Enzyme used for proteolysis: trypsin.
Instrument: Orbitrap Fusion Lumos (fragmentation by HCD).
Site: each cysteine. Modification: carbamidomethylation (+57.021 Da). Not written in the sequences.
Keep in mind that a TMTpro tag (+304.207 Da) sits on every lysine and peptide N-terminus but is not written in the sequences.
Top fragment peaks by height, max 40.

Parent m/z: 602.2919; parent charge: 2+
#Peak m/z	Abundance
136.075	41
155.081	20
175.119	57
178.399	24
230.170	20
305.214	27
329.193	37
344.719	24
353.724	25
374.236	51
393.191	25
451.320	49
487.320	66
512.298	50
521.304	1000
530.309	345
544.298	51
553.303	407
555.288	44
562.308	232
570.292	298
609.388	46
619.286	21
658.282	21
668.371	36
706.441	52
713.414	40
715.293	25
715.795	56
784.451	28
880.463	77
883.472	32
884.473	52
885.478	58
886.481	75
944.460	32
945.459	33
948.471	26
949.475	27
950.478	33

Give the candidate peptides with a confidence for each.
S(ph)LPEAM(ox)R (confidence 99%)

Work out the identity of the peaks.
y1 175.119
intact tag 305.214
y3-CH4SO 329.193
y3 393.191
b2-H3PO4 487.320
parent-H3PO4²⁺ 553.303
y5-CH4SO 555.288
parent-CH4SO²⁺ 570.292
y5 619.286
y6-CH4SO 668.371
b4-H3PO4 713.414
b5-H3PO4 784.451

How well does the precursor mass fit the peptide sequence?
The calculated m/z is 602.2918, so the error is +0.1 ppm.

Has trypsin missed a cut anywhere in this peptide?
It has none.